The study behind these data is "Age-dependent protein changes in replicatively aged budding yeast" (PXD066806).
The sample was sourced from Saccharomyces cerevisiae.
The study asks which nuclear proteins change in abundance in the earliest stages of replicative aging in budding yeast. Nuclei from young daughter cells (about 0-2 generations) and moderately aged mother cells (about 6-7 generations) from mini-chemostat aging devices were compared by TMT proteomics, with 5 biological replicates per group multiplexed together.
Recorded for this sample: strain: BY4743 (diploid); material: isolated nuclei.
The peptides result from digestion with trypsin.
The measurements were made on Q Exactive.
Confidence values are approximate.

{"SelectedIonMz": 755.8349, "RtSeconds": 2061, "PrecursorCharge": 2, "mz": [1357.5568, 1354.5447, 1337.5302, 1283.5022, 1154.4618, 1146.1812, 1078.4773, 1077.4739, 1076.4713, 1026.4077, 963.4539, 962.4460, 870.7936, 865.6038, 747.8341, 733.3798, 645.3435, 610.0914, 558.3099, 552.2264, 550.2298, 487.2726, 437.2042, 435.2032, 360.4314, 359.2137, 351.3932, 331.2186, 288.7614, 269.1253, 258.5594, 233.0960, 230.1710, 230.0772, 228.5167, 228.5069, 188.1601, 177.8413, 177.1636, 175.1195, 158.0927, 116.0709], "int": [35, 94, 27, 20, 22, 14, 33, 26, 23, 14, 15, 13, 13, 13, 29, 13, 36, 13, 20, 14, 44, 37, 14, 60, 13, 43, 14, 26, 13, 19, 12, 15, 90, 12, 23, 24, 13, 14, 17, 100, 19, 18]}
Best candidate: (+229.16)-EQASSNDDMER
Estimated confidence: 99%
Modifications: a TMT 6/10/11-plex tag on the N-terminus
Elemental formula: C55[13C]4H96N17[15N]O26S
Calculated mass: 1509.6568 Da
Mass error: -1.1 ppm
Bond coverage: 7 of 10
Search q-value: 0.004
Protein: Trehalose-phosphatase (TPS2, P31688)
Organism: Saccharomyces cerevisiae
Fragment assignments:
158.09: y1-NH3
175.12: y1
230.17: cleaved tag
331.22: a1
359.21: b1
435.20: y3
487.27: b2
550.23: y4
558.31: b3
645.34: b4
1076.47: b8
1077.47: b8 isotope
1078.48: b8 2nd isotope